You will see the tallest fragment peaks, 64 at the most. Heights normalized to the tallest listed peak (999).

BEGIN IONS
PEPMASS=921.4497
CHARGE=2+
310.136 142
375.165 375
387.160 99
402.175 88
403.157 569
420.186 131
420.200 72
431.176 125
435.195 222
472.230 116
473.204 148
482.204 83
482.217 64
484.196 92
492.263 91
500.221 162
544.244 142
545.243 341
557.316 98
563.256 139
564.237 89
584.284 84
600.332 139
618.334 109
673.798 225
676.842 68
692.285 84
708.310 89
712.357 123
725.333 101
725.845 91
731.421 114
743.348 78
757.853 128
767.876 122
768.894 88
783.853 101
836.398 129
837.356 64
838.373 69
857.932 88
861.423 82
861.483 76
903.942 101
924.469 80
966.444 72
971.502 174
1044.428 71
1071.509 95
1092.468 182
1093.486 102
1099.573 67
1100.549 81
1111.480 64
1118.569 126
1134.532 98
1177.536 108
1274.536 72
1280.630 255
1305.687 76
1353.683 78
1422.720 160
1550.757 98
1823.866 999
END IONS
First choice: QYQAAYEQELKDDLK - strong
Modifications: none | Molecular formula: C81H124N20O29 | Matched intensity: 32% | Backbone bonds with an ion: 6 of 14 | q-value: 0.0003 | Species: Mus musculus | Observed mass: 1840.885 Da
Assignments:
- y5, 618.334
- y6, 731.421
- y10, 1280.630
- y12, 1422.720
- y13, 1550.757
- b3, 420.186
- b6, 725.333
- b9, 1111.480
- y5-H2O, 600.332
- y8-NH3, 971.502
- y9-H2O, 1099.573
- y9-NH3, 1100.549
- b3-H2O, 402.175
- b3-NH3, 403.157
- b5-H2O, 544.244
- b5-NH3, 545.243
- b6-NH3, 708.310
- b7-NH3, 837.356

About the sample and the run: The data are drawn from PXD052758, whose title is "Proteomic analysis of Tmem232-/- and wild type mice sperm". The biological material was derived from Mus musculus. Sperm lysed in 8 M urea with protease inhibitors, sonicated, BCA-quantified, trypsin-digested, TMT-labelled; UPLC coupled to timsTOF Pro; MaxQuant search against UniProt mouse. Recorded for this sample: material: sperm from caudal epididymis; time: 8 weeks old; multiplexed genotypes: Tmem232 knockout and wild type. The proteins underwent trypsin digestion. Instrument used: timsTOF Pro. The peak lists were processed by MaxQuant, which moves fragments of known charge to their 1+ m/z.